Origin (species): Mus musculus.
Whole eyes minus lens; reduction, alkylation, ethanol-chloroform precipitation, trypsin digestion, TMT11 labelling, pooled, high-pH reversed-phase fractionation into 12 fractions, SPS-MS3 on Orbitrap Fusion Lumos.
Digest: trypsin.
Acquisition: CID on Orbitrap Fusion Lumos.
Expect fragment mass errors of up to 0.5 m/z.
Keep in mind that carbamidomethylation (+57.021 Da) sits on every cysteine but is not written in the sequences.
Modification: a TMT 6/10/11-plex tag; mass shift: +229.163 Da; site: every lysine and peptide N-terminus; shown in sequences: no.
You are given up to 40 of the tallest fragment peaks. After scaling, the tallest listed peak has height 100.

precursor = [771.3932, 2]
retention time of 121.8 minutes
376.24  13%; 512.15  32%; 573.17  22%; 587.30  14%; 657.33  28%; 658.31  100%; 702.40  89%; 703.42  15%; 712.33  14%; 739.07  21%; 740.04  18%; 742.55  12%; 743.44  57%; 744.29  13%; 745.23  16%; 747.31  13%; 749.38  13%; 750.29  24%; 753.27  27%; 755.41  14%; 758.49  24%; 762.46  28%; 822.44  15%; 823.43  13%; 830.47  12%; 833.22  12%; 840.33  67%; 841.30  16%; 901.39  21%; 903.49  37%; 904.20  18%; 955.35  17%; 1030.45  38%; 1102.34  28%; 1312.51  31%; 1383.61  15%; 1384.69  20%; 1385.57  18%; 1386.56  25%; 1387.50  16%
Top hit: PLFDQAESSYR (prob. 0.99)
Mods: only the fixed ones | Formula: C66[13C]4H105N16[15N]O22 | Error: -0.4 ppm | Matched intensity: 38% | Bond coverage: 6 of 10 | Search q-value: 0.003 | Stretches of unproven order: P1-L2, S8-R11
Fragment matches:
* 702.40 = b4
* 840.33 = y7
* 1030.45 = b7
* 512.15 = y4
* 762.46 = p-H2O(2+)
* 1102.34 = y9
* 901.39 = b6
* 955.35 = y8
* 841.30 = y7 13C
* 703.42 = b4 13C
* 587.30 = b3
* 712.33 = y6
* 830.47 = b5